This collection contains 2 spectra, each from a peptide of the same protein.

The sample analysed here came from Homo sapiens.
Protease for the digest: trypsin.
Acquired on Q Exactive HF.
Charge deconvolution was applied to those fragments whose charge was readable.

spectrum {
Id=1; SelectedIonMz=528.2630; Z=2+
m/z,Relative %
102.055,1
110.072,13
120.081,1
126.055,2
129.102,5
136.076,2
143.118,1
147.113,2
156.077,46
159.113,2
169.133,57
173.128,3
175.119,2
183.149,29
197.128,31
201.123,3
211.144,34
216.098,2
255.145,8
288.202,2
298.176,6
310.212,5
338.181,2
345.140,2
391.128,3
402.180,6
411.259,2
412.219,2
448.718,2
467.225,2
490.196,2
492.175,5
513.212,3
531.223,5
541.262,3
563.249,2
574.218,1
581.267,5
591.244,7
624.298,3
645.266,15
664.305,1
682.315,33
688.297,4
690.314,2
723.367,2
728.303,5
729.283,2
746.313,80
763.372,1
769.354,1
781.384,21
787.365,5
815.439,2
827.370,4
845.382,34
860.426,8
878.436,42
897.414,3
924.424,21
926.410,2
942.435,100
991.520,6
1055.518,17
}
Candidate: LPVTNEM(+15.99)VH (prob. 99%)
Marked peaks:
- 102.055: imm. E
- 110.072: imm. H
- 156.077: y1
- 169.133: PV-CO internal
- 173.128: VT-CO internal
- 183.149: a2
- 197.128: PV internal
- 201.123: VT internal
- 211.144: b2
- 216.098: TN internal
- 255.145: y2
- 298.176: PVT internal
- 310.212: b3
- 338.181: y3-CH4SO
- 345.140: TNE internal
- 391.128: NEM(+15.99) internal
- 402.180: y3
- 411.259: b4
- 412.219: PVTN internal
- 467.225: y4-CH4SO
- 490.196: NEM(+15.99)V internal
- 492.175: TNEM(+15.99) internal
- 513.212: y4-H2O
- 531.223: y4
- 541.262: PVTNE internal
- 581.267: y5-CH4SO
- 645.266: y5
- 682.315: y6-CH4SO
- 688.297: PVTNEM(+15.99) internal
- 728.303: y6-H2O
- 729.283: y6-NH3
- 746.313: y6
- 781.384: y7-CH4SO
- 827.370: y7-H2O
- 845.382: y7
- 878.436: y8-CH4SO
- 924.424: y8-H2O
- 942.435: y8
- 1055.518: parent

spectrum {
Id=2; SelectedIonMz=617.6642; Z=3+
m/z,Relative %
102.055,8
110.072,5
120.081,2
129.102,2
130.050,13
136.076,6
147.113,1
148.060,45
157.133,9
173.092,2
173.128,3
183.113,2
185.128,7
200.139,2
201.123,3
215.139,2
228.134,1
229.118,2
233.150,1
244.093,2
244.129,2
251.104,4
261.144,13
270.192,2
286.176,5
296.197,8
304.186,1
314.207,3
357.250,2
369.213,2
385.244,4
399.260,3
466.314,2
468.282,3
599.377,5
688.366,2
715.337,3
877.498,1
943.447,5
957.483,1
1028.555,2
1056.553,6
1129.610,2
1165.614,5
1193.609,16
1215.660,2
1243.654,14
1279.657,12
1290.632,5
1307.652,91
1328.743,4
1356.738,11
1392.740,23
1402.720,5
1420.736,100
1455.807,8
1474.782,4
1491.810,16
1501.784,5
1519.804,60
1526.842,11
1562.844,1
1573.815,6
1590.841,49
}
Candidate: RLPVTNEM(+15.99)VHNLVAIE (prob. 99%)
Marked peaks:
- 102.055: imm. E
- 110.072: imm. H
- 130.050: y1-H2O
- 148.060: y1
- 157.133: AI-CO internal
- 173.128: VT-CO internal
- 183.113: VT-H2O internal
- 185.128: AI internal
- 200.139: NL-CO internal
- 201.123: VT internal
- 228.134: NL internal
- 244.093: NE internal
- 261.144: y2
- 270.192: b2
- 466.314: b4
- 957.483: b8
- 1028.555: a9
- 1056.553: b9
- 1129.610: b10-CH4SO
- 1165.614: a10
- 1193.609: b10
- 1243.654: b11-CH4SO
- 1279.657: a11
- 1290.632: b11-NH3
- 1307.652: b11
- 1356.738: b12-CH4SO
- 1392.740: a12
- 1402.720: b12-H2O
- 1420.736: b12
- 1455.807: b13-CH4SO
- 1491.810: a13
- 1501.784: b13-H2O
- 1519.804: b13
- 1526.842: b14-CH4SO
- 1562.844: a14
- 1573.815: b14-NH3
- 1590.841: b14

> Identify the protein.
Dynamin-1-like protein (DNM1L, O00429).

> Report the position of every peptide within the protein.
RLPVTNEMVHNLVAIE (475-490), LPVTNEMVH (476-484).

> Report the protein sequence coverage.
Of 736 residues, they cover 16 (2%).